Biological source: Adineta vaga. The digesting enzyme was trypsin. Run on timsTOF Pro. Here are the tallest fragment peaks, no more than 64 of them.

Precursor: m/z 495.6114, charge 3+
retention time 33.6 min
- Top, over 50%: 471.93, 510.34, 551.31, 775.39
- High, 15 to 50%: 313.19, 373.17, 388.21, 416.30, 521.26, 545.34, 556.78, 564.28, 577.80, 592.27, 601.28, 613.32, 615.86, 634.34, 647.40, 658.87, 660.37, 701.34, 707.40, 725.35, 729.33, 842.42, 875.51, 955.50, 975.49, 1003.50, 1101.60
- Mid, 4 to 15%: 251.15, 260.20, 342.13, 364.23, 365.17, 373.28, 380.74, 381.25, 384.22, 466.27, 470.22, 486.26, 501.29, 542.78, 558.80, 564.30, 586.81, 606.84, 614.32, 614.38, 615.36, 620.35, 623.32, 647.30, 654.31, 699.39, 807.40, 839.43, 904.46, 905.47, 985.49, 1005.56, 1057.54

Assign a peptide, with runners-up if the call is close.
APSKPEDLHHLIK
How sure: near certain
Alternative assignments: none close

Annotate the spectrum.
y2 = 260.20, internal PSK = 313.19, internal PED = 342.13, y3 = 373.28, y6++ = 380.74, b4 = 384.22, internal LHH = 388.21, internal KPED = 470.22, y12+++ = 471.93, internal LHHL = 501.29, y4 = 510.34, y9++ = 551.31, b10++ = 556.78, internal PEDLH = 592.27, y10-NH3++ = 606.84, b11++ = 613.32, y10++ = 615.36, y5 = 647.40, internal PSKPED = 654.31, y11++ = 658.87, y12++ = 707.40, b7 = 725.35, internal PEDLHH = 729.33, y7 = 875.51, b9 = 975.49, y9 = 1101.60